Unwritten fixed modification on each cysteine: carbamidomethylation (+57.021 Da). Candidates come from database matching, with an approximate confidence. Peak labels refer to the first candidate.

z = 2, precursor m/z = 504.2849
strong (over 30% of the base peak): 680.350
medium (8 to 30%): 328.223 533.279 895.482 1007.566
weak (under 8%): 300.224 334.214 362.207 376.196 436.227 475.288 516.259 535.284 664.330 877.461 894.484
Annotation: 436.227 is y3 +NFR; 533.279 is y4 +P; 680.350 is y5 +F; 894.484 is y6 +K(+86.04); 328.223 is b2 +IK(+86.04); 475.288 is b3 +F; 516.259 is y4-NH3; 877.461 is y6-NH3; 300.224 is a2; 1007.566 is precursor; 362.207 is K(+86.04)F internal
Candidate peptides:
1. IK(+86.04)FPNFR, probability 0.90
PTMs: hydroxyisobutyrylation on K2
Elemental formula: C49H74N12O11
Monoisotopic mass: 1006.5600 Da
Share of listed intensity explained: 91%
Backbone bonds with an ion: 4 of 6
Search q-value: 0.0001
Taxon: Mus musculus
Neutral mass: 1006.555 Da
Stretches of unproven order: N5-R7

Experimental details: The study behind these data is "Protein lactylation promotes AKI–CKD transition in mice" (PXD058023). The sample was prepared from Mus musculus. Recorded for this sample: material: kidney. Proteins were subjected to digestion with trypsin. Instrument used: timsTOF Pro. Fragment peaks have been charge-reduced to 1+ wherever their charge could be determined.